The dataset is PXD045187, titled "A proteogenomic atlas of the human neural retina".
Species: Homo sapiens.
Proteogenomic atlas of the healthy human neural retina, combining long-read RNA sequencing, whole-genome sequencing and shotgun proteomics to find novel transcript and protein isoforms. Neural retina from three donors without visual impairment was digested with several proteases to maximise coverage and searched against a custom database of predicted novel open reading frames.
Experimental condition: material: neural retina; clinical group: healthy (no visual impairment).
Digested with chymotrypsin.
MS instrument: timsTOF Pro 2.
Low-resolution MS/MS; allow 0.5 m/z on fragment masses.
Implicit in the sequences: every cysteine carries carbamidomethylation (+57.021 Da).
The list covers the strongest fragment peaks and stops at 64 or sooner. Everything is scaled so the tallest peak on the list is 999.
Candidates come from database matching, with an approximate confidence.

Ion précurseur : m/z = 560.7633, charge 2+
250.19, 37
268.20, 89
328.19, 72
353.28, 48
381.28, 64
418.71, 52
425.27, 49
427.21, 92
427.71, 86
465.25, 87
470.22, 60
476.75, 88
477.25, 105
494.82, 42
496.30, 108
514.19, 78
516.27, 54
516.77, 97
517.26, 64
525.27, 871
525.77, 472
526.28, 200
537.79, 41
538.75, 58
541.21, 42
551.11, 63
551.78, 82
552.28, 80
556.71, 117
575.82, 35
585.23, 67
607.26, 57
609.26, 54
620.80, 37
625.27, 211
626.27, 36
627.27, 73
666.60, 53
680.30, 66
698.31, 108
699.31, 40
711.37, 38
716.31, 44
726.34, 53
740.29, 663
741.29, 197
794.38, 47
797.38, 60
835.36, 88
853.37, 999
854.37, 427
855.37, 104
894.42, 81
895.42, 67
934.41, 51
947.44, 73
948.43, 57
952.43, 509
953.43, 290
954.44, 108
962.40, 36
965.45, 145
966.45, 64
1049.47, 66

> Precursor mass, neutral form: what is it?
Take the m/z, subtract 1.00728, multiply what remains by 2, and you get 1119.512 Da.

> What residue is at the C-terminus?
The residue is histidine (H).

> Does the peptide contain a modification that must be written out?
Modifications to report: none.

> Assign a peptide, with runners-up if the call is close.
* APVLDCHTAH, 99%

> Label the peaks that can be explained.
{"250.19": "b3-H2O+", "268.20": "b3+", "328.19": "y3+", "353.28": "a4+", "381.28": "b4+", "427.21": "y7++", "465.25": "y4+", "476.75": "y8++", "496.30": "b5+", "525.27": "y9++", "551.78": "p-H2O++", "607.26": "y5-H2O+", "625.27": "y5+", "626.27": "y5+ M+1", "740.29": "y6+", "741.29": "y6+ M+1", "835.36": "y7-H2O+", "853.37": "y7+", "854.37": "y7+ M+1", "894.42": "b8+", "934.41": "y8-H2O+", "947.44": "b9-H2O+", "952.43": "y8+", "953.43": "y8+ M+1", "965.45": "b9+", "966.45": "b9+ M+1", "1049.47": "y9+"}

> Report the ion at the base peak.
Ion: y7+. m/z: 853.37. Corresponds to the last 7 residues (LDCHTAH), charge 1+.